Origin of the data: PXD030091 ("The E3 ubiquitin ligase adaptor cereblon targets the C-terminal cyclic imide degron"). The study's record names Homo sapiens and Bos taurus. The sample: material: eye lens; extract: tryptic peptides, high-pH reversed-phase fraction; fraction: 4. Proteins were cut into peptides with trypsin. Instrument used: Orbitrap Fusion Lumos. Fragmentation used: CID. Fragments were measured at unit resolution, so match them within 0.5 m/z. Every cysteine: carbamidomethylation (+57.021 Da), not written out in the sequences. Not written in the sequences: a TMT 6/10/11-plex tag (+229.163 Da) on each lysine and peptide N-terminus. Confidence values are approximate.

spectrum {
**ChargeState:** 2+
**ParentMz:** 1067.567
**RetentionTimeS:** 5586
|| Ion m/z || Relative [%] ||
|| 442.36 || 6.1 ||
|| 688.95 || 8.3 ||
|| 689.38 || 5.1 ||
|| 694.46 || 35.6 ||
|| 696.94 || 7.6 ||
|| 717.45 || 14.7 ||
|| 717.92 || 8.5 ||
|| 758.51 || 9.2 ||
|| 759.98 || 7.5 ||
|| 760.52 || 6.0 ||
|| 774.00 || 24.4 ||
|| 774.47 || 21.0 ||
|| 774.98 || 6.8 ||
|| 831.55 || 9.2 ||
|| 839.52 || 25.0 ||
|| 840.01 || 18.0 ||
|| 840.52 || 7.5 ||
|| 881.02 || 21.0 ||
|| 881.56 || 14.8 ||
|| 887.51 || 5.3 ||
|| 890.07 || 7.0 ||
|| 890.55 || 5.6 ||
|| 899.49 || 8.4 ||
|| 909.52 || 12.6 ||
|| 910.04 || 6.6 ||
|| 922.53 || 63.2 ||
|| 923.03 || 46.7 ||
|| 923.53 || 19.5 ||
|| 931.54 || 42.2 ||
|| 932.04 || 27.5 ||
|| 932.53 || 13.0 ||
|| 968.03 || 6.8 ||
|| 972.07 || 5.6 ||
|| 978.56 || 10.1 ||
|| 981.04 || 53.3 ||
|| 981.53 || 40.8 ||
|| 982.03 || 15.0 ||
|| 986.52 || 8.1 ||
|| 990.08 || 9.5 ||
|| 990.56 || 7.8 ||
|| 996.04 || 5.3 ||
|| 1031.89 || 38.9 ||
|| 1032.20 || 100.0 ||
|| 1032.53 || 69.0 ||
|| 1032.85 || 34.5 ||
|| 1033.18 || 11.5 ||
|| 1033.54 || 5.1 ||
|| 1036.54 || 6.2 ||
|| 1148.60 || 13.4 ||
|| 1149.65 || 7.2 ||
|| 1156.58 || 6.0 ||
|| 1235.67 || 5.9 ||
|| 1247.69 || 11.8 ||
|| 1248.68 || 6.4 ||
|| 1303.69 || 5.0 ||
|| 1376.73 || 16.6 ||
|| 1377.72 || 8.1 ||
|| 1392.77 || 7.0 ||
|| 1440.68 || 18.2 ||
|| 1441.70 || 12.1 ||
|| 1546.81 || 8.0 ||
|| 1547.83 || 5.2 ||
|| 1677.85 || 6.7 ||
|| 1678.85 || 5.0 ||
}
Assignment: VIHDHFGIVEGLMTTVH 0.99
Theoretical neutral mass: 2133.1244 Da | Share of listed intensity explained: 28% | Neutral mass: 2133.119 Da | Peptide ends: one end was not made by the enzyme | Residues whose order the peaks leave open: V1-I2, H3-D4, G7-I8, T15-V16
Ion assignments: b(2) = 442.36, b(10)^2 = 688.95, b(4) = 694.46, b(11)^2 = 717.45, y(7) = 758.51, b(12)^2 = 774.00, b(5) = 831.55, b(13)^2 = 839.52, y(8) = 887.51, b(14)^2 = 890.07, b(6) = 978.56, y(9) = 986.52, b(16)^2 = 990.08, b(8) = 1148.60, b(8) M+1 = 1149.65, y(11) = 1156.58, b(9) = 1247.69, b(9) M+1 = 1248.68, y(12) = 1303.69, b(10) = 1376.73, b(10) M+1 = 1377.72, y(13) = 1440.68, y(13) M+1 = 1441.70, b(12) = 1546.81, b(12) M+1 = 1547.83, b(13) = 1677.85, b(13) M+1 = 1678.85